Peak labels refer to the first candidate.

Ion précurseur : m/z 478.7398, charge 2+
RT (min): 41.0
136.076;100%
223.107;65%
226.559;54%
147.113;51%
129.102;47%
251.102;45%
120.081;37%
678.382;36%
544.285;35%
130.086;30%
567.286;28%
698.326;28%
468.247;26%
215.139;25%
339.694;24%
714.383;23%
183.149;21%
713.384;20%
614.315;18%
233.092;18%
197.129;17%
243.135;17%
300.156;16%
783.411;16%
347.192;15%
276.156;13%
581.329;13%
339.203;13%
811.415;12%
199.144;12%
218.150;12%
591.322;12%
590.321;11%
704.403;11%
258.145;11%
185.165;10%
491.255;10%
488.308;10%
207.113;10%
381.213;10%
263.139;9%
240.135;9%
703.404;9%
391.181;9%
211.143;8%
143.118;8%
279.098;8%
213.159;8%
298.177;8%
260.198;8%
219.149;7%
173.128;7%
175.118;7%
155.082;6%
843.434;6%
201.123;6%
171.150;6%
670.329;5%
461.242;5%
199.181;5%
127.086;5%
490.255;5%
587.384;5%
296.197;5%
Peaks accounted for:
| m/z | ion |
|---|---|
| 147.113 | y1+ +K |
| 218.150 | y2+ +A |
| 381.213 | y3+ +Y |
| 468.247 | y4+ +S |
| 581.329 | y5+ +I |
| 678.382 | y6+ +P |
| 339.694 | y6++ |
| 279.098 | b2+ +YD |
| 129.102 | y1-H2O+ |
| 130.086 | y1-NH3+ |
| 201.123 | y2-NH3+ |
| 251.102 | a2+ |
| 298.177 | PIS internal |
| 461.242 | PISY internal |
| 136.076 | immonium Y |
Best hit: YDPISYAK
Match probability: 0.90
Alternative assignments: YDPLSYAK, 0.10
Leucine and isoleucine cannot be told apart here.
Modifications: none
Calculated mass: 955.4651 Da
Error: -0.1 ppm
Intensity explained: 37%
From protein: Alpha/beta hydrolase (CBS1_10135, A0ABX5QUS2)
Observed mass: 955.465 Da
Order not shown by the fragments: Y1-D2

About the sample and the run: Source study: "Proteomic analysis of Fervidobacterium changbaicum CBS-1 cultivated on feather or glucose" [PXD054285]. The sample was taken from Fervidobacterium changbaicum. Experimental condition: strain: CBS-1; genome: CP026721. Enzyme used for proteolysis: trypsin. Mass spectrometer used: Orbitrap Exploris 480.